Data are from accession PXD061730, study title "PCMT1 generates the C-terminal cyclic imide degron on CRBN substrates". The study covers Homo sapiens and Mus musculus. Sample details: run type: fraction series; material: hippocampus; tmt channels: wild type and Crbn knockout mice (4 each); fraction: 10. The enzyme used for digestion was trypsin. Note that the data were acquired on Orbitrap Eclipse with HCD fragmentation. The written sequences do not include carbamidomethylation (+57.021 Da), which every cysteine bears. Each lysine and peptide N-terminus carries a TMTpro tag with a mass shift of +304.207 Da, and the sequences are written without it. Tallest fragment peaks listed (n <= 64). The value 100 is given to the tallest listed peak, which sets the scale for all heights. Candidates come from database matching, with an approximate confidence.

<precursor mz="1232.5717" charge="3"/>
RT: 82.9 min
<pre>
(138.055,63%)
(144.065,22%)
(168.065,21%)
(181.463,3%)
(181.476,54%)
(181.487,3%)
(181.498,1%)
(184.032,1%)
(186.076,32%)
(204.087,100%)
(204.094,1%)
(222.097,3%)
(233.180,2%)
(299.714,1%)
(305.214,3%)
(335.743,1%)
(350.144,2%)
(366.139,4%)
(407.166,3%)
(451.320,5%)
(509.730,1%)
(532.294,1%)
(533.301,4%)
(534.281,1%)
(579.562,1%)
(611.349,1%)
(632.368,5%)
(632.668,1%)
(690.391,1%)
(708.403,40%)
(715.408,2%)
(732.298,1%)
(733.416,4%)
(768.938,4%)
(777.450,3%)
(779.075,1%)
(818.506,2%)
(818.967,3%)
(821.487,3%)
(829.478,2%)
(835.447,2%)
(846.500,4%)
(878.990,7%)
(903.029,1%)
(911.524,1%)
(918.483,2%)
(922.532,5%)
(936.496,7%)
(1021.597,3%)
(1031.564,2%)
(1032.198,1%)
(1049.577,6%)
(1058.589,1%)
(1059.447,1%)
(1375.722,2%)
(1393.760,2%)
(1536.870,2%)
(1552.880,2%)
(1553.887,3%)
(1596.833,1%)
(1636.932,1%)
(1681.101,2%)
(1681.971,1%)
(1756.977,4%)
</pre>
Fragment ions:
  138.055 ox HexNAc fragment
  144.065 ox HexNAc fragment
  168.065 ox HexNAc-2H2O
  186.076 ox HexNAc-H2O
  204.087 ox HexNAc
  305.214 intact tag
  366.139 ox HexHexNAc
  451.320 y(1)
  533.301 b(3)
  611.349 y(2)
  632.368 b(4)
  690.391 y(3)-18
  708.403 y(3)
  715.408 b(5)-18
  733.416 b(5)
  777.450 Y0^2
  818.506 a(6)
  821.487 y(4)
  829.478 b(6)-17
  846.500 b(6)
  878.990 Y1^2
  922.532 y(5)
  1021.597 y(6)
  1553.887 Y0
  1756.977 Y1
Candidate: GGNVTLPCK, glycosylated (about 2142 Da of glycan, composition uncertain), 90%